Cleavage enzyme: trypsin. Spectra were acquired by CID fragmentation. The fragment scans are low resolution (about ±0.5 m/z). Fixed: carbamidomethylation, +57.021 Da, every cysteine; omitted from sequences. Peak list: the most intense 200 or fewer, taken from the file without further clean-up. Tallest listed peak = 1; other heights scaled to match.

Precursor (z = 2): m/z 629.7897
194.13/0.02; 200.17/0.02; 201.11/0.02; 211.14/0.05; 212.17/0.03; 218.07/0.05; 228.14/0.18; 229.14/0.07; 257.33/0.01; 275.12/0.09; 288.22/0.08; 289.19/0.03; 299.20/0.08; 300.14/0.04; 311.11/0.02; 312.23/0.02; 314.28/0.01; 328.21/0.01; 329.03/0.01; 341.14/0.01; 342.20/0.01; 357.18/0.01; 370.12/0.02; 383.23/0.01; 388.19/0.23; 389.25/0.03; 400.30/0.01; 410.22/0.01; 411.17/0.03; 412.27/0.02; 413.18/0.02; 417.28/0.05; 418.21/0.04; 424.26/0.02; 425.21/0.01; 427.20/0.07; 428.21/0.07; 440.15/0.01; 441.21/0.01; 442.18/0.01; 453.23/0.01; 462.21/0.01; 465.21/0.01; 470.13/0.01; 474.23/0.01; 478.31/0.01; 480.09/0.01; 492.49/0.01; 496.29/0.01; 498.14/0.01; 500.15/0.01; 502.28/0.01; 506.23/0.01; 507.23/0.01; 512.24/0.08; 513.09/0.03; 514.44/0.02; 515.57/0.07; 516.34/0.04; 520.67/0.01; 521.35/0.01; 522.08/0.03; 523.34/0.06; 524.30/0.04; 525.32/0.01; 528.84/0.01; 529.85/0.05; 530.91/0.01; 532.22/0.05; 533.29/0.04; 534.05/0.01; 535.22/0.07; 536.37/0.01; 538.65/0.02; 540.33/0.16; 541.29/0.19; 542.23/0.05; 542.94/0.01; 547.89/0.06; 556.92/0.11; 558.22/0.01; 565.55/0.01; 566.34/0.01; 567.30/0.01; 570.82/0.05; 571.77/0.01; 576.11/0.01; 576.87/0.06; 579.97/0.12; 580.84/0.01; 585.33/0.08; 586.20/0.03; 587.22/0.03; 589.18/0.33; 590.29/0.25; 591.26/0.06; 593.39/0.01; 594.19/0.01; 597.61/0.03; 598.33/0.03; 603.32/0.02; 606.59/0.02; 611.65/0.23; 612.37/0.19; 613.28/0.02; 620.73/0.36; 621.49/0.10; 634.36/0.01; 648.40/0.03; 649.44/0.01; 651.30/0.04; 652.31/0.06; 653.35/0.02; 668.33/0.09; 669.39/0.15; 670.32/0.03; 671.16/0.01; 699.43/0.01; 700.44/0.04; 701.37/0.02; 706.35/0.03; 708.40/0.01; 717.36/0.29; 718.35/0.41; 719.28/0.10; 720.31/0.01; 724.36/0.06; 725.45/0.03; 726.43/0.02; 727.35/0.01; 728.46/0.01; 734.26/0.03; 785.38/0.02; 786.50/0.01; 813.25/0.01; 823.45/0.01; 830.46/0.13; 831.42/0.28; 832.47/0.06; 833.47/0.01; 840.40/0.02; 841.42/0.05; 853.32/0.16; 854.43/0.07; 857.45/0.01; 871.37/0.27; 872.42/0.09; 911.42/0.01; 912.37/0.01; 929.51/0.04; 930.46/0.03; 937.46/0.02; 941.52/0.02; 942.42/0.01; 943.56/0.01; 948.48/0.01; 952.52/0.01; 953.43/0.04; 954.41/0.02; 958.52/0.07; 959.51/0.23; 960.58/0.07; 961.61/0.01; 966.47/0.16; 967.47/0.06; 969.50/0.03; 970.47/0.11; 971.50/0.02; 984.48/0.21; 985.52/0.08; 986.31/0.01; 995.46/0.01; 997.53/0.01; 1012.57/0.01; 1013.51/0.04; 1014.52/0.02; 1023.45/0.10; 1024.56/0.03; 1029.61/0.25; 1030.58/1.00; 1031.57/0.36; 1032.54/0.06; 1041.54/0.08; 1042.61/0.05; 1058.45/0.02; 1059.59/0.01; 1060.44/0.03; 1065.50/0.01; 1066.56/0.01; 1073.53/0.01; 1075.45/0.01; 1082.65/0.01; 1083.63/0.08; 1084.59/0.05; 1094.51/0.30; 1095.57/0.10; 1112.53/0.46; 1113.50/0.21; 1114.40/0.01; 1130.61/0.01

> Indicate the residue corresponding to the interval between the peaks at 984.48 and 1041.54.
The spacing comes out at 57.06. That corresponds to glycine (G), residue mass 57.02.

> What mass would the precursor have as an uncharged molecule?
Neutral mass: 1257.565 Da; formula: (m/z − 1.00728) × 2.

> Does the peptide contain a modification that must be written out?
Yes. What should be reported: oxidation on M8.

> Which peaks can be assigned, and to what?
y2 +AQ 218.07; y3 +G 275.12; y4 +L 388.19; y5 +M[Oxidation] 535.22; y6 +I 648.40; y7 +H 785.38; y8 +S 872.42; y9 +G 929.51; b7 724.36; b8 +M[Oxidation] 871.37; b9 +L 984.48; b10 +G 1041.54; b11 +A 1112.53; b7-18 706.35; b8-18 853.32; b9-18 966.47; b10-18 1023.45; b11-18 1094.51; a10 1013.51; precursor-18^2+ 620.73; y4 13C 389.25; y5 13C 536.37; y6 13C 649.44; b7 13C 725.45; y7 13C 786.50; y9 13C 930.46; b9-18 13C 967.47; b9 13C 985.52; b10-18 13C 1024.56; b10 13C 1042.61; b11-18 13C 1095.57; b11 13C 1113.50

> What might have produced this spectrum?
EAEGSHIM[Oxidation]LGAQ - 0.98

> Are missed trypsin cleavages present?
None.

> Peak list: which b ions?
b7, b8, b9, b10 and b11.